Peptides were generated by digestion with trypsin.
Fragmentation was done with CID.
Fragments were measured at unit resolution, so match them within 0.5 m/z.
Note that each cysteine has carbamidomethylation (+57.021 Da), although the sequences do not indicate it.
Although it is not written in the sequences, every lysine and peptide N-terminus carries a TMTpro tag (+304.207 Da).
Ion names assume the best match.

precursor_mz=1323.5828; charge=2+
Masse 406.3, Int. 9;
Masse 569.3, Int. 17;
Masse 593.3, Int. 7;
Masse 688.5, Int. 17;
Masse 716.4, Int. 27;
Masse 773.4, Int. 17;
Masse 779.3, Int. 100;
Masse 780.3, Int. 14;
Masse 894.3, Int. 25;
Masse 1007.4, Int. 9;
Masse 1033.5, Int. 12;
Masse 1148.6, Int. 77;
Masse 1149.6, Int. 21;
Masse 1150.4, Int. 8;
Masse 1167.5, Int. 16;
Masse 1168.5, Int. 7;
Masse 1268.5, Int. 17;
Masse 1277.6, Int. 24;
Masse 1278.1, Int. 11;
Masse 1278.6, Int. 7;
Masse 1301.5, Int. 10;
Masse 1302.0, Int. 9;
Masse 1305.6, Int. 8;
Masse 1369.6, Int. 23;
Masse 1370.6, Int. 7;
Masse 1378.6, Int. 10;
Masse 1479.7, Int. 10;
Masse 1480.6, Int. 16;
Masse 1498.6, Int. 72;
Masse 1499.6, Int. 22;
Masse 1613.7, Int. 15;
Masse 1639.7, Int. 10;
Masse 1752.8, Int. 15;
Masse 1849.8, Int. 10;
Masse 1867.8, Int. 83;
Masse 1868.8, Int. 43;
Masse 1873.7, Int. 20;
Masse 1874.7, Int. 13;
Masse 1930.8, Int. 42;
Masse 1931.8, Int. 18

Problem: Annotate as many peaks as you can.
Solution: 779.3 is y6; 1867.8 is b13; 1148.6 is b7; 1498.6 is y12; 1868.8 is b13 iso1; 1930.8 is y16; 716.4 is b3; 894.3 is y7; 1277.6 is b8; 1369.6 is y11; 1499.6 is y12 iso1; 1149.6 is b7 iso1; 1873.7 is y15; 1931.8 is y16 iso1; 773.4 is b4; 569.3 is b2; 688.5 is a3; 1268.5 is y10; 1167.5 is y9; 1480.6 is y12-H2O; 1752.8 is b12; 1613.7 is y13; 780.3 is y6 iso1; 1874.7 is y15 iso1; 1033.5 is b6; 1849.8 is b13-H2O; 1479.7 is b10; 1639.7 is b11; 1378.6 is b9; 1007.4 is y8; 406.3 is b1; 1168.5 is y9 iso1; 593.3 is y5; 1370.6 is y11 iso1

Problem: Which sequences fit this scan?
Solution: TYFGPYDETTCIDWTDDSR, 99%

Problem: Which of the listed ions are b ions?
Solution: b1, b2, b3, b4, b6, b7, b8, b9, b10, b11, b12 and b13.

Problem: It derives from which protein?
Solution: Periodic tryptophan protein 2 homolog (PWP2, Q15269), residues 139 to 157.

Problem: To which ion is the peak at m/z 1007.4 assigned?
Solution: You are looking at y8 at m/z 1007.4, which corresponds to the last 8 residues (IDWTDDSR), charge 1+.

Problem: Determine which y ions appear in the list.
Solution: y5, y6, y7, y8, y9, y10, y11, y12, y13, y15 and y16.